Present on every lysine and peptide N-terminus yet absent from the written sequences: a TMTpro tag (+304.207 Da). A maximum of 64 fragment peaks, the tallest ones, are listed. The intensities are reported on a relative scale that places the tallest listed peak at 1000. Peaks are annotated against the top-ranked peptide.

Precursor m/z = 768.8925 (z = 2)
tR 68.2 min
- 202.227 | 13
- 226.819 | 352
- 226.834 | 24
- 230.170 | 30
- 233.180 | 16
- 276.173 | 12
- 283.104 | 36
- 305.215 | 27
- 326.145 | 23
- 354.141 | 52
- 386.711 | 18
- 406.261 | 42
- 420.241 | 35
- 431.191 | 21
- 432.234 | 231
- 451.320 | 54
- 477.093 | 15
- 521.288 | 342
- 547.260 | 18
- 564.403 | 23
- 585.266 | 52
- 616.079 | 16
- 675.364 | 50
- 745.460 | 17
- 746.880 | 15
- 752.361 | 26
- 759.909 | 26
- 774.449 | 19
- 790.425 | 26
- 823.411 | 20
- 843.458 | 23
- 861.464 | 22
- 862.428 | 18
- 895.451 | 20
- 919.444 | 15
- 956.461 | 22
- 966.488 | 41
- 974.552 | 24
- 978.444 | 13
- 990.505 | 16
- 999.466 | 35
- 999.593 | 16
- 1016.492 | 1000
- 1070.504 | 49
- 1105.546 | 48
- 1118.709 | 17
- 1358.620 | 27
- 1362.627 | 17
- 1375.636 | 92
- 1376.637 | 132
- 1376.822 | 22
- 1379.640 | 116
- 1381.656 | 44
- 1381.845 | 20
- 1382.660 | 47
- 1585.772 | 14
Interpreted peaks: {"y_3+": 432.234, "y_4+": 547.260, "y_7+": 862.428, "y_8+": 919.444, "y_9+": 1016.492, "b_1+": 406.261, "b_2+": 521.288, "b_4+": 675.364, "b_6+": 843.458, "b_7+": 990.505, "b_8+": 1105.546, "y_9-NH3+": 999.466, "int PAFD": 431.191, "int PGPAFD": 585.266, "intact tag": 305.215}
Top hit: TDPGPAFDWAR
Posterior probability: 99%
PTMs: only the fixed ones
Formula: C64[13C]7H102N16[15N]2O20
Monoisotopic mass: 1535.7693 Da
Error: +0.7 ppm
Share of listed intensity explained: 54%
Stretches of unproven order: P5-A6, W9-R11
Looks chimeric with: DIEQAIIK (2+, m/z 769.47): y_1+ 451.320, y_2+ 564.403, b_4+ 790.425, b_5+ 861.464, b_6+ 974.552, y_7+ 1118.709

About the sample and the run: Peptides were generated by digestion with trypsin. Run on Orbitrap Fusion Lumos.